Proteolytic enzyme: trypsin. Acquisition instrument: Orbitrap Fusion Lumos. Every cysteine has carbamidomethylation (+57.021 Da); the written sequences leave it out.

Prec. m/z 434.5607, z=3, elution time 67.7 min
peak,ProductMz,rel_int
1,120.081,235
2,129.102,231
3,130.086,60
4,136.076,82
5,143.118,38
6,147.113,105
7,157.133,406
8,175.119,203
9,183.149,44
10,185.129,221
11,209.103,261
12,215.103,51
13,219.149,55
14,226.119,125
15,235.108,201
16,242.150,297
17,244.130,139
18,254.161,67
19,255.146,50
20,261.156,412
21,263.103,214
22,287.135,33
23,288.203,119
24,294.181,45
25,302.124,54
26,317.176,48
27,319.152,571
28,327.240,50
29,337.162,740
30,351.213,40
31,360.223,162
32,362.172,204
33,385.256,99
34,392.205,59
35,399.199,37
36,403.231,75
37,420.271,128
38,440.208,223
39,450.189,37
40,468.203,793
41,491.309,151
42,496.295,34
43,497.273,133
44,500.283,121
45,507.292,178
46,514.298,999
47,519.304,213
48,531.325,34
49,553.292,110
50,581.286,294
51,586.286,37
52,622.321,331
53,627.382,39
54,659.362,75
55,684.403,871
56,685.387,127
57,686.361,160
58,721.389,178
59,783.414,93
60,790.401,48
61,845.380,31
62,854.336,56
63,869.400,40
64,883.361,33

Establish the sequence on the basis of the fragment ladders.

Precursor (3+) at m/z 434.5607: neutral mass 1300.660 Da.

y series read C-terminus first; origin at water plus a proton (19.018):
y1 147.113: +128.095 = K
y2 261.156: +114.043 = N
y3 360.223: +99.067 = V
y4 507.292: +147.069 = F
y5 622.321: +115.029 = D
y6 721.389: +99.068 = V
From the last y ion to the whole peptide (MH+): 580.28 = an open gap

b series, read from the N-terminus, starting from a proton (1.007):
b2 209.103: +208.096 = possibly A + H (order not shown)
b3 337.162: +128.059 = Q
b4 468.203: +131.041 = M
b5 581.286: +113.083 = L/I

That gives <208.096>QMLVDFVNK; these steps do not settle the rest. L is written for L/I.

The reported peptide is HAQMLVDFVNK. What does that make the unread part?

208.096 = HA (calculated 208.096)
Calculated mass 1300.660 Da; observed 1300.660 Da.

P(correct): 99%
Fragment matches: {"120.081": "immonium F", "129.102": "y1-18", "130.086": "y1-17", "147.113": "y1", "209.103": "b2", "244.130": "y2-17", "261.156": "y2", "319.152": "b3-18", "337.162": "b3", "360.223": "y3", "362.172": "int. VDF", "440.208": "a4", "450.189": "b4-18", "468.203": "b4", "507.292": "y4", "553.292": "a5", "581.286": "b5", "622.321": "y5", "721.389": "y6"}